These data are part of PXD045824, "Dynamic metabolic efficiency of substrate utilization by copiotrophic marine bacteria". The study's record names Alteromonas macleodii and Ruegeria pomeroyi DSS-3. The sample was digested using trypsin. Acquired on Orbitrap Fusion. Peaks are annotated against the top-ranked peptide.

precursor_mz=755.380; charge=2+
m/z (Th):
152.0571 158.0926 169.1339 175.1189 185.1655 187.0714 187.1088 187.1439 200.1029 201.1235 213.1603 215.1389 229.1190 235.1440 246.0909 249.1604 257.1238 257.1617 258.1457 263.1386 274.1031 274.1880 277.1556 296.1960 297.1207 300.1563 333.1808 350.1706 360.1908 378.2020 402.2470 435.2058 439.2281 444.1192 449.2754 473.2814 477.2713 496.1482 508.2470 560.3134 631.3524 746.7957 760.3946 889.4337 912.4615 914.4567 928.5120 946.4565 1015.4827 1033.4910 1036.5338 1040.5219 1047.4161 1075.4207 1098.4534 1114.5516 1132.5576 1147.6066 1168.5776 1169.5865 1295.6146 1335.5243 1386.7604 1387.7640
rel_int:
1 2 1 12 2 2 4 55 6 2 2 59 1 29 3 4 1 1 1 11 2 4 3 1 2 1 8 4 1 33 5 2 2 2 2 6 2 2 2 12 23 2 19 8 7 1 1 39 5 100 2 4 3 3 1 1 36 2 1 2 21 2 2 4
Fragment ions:
158.0926: y1-NH3
175.1189: y1
187.0714: int. GE
187.1088: int. VS
187.1439: a2
200.1029: int. AQ
215.1389: b2
235.1440: int. YV-CO
249.1604: int. LY-CO
257.1617: y2-NH3
263.1386: int. YV
274.1031: int. SGE
274.1880: y2
277.1556: int. LY
350.1706: int. YVS
360.1908: b3-H2O
378.2020: b3
402.2470: y3
449.2754: a4
473.2814: y4
477.2713: b4
508.2470: y10-H2O(2+)
560.3134: y5
631.3524: y6
760.3946: y7
889.4337: y8
946.4565: y9
1015.4827: y10-H2O
1033.4910: y10
1114.5516: y11-H2O
1132.5576: y11
1295.6146: y12
Candidate peptides:
#1 TLYVSGEEASAQVR	99%
Modifications: none
Bonds covered: 12 of 13
From protein: DNA repair protein RadA (radA, Q5LQ22)
Location: 118-131
Taxon: Ruegeria pomeroyi
Measured neutral mass: 1508.745 Da
Order taken from the database: T1-L2